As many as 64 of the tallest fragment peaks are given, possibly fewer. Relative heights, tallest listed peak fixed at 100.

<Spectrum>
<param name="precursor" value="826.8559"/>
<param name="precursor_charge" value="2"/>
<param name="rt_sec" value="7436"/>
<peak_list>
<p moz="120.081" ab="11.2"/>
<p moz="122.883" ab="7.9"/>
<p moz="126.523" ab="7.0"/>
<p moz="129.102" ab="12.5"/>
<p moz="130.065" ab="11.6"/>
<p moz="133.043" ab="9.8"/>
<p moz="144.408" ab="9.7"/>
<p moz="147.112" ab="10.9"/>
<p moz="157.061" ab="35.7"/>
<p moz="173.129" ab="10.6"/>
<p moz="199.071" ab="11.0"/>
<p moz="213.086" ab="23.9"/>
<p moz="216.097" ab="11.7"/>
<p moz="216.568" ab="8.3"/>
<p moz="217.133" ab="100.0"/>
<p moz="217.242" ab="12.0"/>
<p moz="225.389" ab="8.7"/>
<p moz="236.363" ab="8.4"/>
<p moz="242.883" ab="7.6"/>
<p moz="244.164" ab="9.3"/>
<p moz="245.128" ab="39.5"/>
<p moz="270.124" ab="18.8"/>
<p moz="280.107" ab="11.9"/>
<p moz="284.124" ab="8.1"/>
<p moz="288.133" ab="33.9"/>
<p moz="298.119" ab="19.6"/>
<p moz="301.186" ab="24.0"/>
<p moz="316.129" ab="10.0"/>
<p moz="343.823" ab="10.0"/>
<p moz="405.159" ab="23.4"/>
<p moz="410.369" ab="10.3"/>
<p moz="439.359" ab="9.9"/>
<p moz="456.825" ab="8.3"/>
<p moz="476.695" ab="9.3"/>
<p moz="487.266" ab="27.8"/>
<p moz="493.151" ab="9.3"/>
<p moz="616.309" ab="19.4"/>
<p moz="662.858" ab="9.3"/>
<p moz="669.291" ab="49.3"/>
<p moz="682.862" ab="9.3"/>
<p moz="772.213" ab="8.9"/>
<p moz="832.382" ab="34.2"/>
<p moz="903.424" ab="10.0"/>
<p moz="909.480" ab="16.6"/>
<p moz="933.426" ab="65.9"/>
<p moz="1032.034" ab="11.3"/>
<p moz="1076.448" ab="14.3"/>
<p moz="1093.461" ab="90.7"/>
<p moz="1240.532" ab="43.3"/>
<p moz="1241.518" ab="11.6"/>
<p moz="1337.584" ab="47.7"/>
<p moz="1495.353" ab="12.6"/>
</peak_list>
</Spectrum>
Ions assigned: 147.112 [y1]; 244.164 [y2]; 301.186 [y3]; 487.266 [y4]; 616.309 [y5]; 832.382 [y7]; 933.426 [y8]; 1093.461 [y9]; 1240.532 [y10]; 1337.584 [y11]; 669.291 [y11^2]; 316.129 [b2]; 129.102 [y1-H2O]; 1076.448 [y9-NH3]; 298.119 [b2-H2O]; 288.133 [a2]; 217.133 [internal PF-CO]; 245.128 [internal PF]; 405.159 [internal PFC(+57.02)]; 120.081 [imm F]; 133.043 [imm C(cam)]
Potential peptides:
  EWPFC(+57.02)TTDEWGPK (99%)
Molecular formula: C76H101N17O23S
Calculated monoisotopic mass: 1651.6977 Da
Mass error: -0.3 ppm
Explained intensity: 66%
Bonds covered: 10 of 12
Protein match: Fibrinogen alpha chain (fga, A0A671UFZ0)
Species: Sparus aurata

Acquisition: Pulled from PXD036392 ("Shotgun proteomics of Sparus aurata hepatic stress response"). In terms of species, the sample is from Sparus aurata. Sample conditions: material: liver; trial: net handling; time: 45 days. Proteins were digested with trypsin. These spectra were measured on Q Exactive.